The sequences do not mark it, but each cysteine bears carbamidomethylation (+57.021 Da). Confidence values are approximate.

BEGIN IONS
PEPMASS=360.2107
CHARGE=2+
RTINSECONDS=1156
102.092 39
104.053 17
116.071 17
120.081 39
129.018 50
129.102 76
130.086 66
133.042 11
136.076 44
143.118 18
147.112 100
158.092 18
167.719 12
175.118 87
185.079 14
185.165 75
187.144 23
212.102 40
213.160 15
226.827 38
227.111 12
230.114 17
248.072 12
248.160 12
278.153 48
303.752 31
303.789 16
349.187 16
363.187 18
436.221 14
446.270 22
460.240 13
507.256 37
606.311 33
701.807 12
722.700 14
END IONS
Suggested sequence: IVASAMK (prob. 0.99)
Modifications: none
Formula: C31H58N8O9S
Monoisotopic mass: 718.4047 Da
Precursor error: +2.9 ppm
Intensity explained: 46%
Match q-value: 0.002
Precursor neutral mass: 718.407 Da
Fragment annotation:
  104.053 Imm-M
  129.102 y1-H2O
  130.086 y1-NH3
  147.112 y1
  185.165 a2
  212.102 int. ASA-H2O
  213.160 b2
  230.114 int. ASA
  278.153 y2
  349.187 y3
  436.221 y4
  507.256 y5

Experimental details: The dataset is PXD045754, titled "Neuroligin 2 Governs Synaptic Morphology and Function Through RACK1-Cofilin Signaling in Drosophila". organism=Drosophila melanogaster. The sample: extract: affinity pull-down. Digestion was done with trypsin. Fragmentation by HCD; spectra measured on Q Exactive.